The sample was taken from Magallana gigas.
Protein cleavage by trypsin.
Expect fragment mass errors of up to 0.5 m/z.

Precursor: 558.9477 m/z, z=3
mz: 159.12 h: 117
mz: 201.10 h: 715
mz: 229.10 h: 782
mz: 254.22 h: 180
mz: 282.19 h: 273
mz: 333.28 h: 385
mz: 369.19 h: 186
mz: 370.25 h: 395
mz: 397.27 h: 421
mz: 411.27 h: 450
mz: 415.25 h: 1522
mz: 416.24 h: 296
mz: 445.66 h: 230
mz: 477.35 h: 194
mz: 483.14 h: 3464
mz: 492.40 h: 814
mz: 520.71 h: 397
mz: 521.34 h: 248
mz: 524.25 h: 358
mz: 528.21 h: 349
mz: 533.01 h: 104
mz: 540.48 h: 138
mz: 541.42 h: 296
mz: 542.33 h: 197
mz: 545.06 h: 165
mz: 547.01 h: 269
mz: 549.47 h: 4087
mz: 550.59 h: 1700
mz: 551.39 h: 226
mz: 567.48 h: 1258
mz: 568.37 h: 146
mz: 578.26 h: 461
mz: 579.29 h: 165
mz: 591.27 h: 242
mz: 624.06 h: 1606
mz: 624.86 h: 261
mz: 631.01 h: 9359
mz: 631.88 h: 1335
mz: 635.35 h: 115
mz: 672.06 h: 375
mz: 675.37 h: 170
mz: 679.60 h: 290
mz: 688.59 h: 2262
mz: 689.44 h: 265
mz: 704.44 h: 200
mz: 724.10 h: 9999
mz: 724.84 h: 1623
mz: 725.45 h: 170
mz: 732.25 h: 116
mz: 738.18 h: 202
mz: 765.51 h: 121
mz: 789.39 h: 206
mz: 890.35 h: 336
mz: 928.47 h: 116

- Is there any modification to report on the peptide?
  None.

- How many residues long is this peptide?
  Residue count: 13.

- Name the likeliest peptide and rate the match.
  DLWYGPELRPDWK (high)

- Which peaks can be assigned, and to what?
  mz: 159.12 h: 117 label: unassigned
mz: 201.10 h: 715 label: a2
mz: 229.10 h: 782 label: b2
mz: 254.22 h: 180 label: unassigned
mz: 282.19 h: 273 label: unassigned
mz: 333.28 h: 385 label: y2
mz: 369.19 h: 186 label: unassigned
mz: 370.25 h: 395 label: unassigned
mz: 397.27 h: 421 label: b3-H2O
mz: 411.27 h: 450 label: unassigned
mz: 415.25 h: 1522 label: b3
mz: 416.24 h: 296 label: b3 M+1
mz: 445.66 h: 230 label: unassigned
mz: 477.35 h: 194 label: unassigned
mz: 483.14 h: 3464 label: y11^3+
mz: 492.40 h: 814 label: unassigned
mz: 520.71 h: 397 label: unassigned
mz: 521.34 h: 248 label: unassigned
mz: 524.25 h: 358 label: unassigned
mz: 528.21 h: 349 label: y4-NH3
mz: 533.01 h: 104 label: unassigned
mz: 540.48 h: 138 label: unassigned
mz: 541.42 h: 296 label: unassigned
mz: 542.33 h: 197 label: unassigned
mz: 545.06 h: 165 label: unassigned
mz: 547.01 h: 269 label: unassigned
mz: 549.47 h: 4087 label: y9^2+
mz: 550.59 h: 1700 label: unassigned
mz: 551.39 h: 226 label: unassigned
mz: 567.48 h: 1258 label: unassigned
mz: 568.37 h: 146 label: unassigned
mz: 578.26 h: 461 label: b4
mz: 579.29 h: 165 label: b4 M+1
mz: 591.27 h: 242 label: unassigned
mz: 624.06 h: 1606 label: unassigned
mz: 624.86 h: 261 label: unassigned
mz: 631.01 h: 9359 label: y10^2+
mz: 631.88 h: 1335 label: unassigned
mz: 635.35 h: 115 label: unassigned
mz: 672.06 h: 375 label: b11^2+
mz: 675.37 h: 170 label: unassigned
mz: 679.60 h: 290 label: unassigned
mz: 688.59 h: 2262 label: unassigned
mz: 689.44 h: 265 label: unassigned
mz: 704.44 h: 200 label: unassigned
mz: 724.10 h: 9999 label: y11^2+
mz: 724.84 h: 1623 label: unassigned
mz: 725.45 h: 170 label: unassigned
mz: 732.25 h: 116 label: unassigned
mz: 738.18 h: 202 label: unassigned
mz: 765.51 h: 121 label: unassigned
mz: 789.39 h: 206 label: unassigned
mz: 890.35 h: 336 label: unassigned
mz: 928.47 h: 116 label: unassigned